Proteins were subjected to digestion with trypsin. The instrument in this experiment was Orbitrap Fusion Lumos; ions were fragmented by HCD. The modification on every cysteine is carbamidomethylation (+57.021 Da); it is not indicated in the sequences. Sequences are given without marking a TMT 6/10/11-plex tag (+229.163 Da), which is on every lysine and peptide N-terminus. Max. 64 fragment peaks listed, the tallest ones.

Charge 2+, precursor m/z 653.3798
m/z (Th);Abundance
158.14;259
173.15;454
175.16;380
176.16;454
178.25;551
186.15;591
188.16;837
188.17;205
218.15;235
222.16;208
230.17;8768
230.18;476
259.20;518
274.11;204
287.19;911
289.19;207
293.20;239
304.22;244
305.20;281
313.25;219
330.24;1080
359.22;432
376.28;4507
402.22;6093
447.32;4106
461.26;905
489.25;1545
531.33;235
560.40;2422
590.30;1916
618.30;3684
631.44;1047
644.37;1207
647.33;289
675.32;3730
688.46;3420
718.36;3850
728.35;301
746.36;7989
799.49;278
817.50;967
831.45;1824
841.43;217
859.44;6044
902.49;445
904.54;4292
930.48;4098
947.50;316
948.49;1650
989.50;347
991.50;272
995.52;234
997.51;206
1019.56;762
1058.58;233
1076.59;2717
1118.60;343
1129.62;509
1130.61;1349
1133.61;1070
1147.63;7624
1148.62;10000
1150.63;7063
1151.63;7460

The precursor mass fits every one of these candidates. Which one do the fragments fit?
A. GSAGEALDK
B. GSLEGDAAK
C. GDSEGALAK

Select C (GDSEGALAK).

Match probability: 0.99
What each peak is: 376.28: y1+, 447.32: y2+, 560.40: y3+, 631.44: y4+, 688.46: y5+, 817.50: y6+, 904.54: y7+, 1019.56: y8+, 287.19: b1+, 402.22: b2+, 489.25: b3+, 618.30: b4+, 675.32: b5+, 746.36: b6+, 859.44: b7+, 930.48: b8+, 799.49: y6-H2O+, 728.35: b6-H2O+, 841.43: b7-H2O+, 259.20: a1+, 461.26: a3+, 590.30: a4+, 647.33: a5+, 718.36: a6+, 831.45: a7+, 902.49: a8+, 644.37: p-H2O++, 274.11: int(SEG), 230.17: cleaved tag